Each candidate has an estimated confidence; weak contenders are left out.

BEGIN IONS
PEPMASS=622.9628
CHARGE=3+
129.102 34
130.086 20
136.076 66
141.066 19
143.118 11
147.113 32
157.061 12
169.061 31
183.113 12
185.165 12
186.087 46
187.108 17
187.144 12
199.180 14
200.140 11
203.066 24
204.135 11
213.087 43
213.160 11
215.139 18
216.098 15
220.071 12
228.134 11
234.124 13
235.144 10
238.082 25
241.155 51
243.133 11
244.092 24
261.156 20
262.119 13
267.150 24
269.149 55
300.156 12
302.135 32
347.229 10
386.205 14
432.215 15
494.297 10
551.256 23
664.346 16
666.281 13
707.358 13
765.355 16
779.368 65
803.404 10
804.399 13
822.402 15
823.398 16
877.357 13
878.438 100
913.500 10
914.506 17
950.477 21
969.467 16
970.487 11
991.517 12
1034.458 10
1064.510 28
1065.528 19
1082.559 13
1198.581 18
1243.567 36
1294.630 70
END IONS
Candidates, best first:
#1 ANFNENINFS(fo)GHFSLK: low, 40%
Measured neutral mass: 1865.867 Da
Matched peaks:
- y1-H2O, 129.102
- y1-NH3, 130.086
- y1, 147.113
- b2-NH3, 169.061
- b2, 186.087
- y3, 347.229
- y4, 494.297
- y7, 803.404
- y8, 950.477
- y9, 1064.510

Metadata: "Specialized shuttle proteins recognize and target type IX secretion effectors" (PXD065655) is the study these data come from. Species: Flavobacterium johnsoniae. Conditions of this sample: strain: CJ1827 (streptomycin-resistant derivative of ATCC 17061); material: cell lysate; medium: Casitone Yeast Extract (CYE); extract: anti-GFP co-immunoprecipitation after DSSO cross-linking. The protease used was trypsin. The experiment used Q Exactive Plus as its mass spectrometer. Charge deconvolution was applied to those fragments whose charge was readable.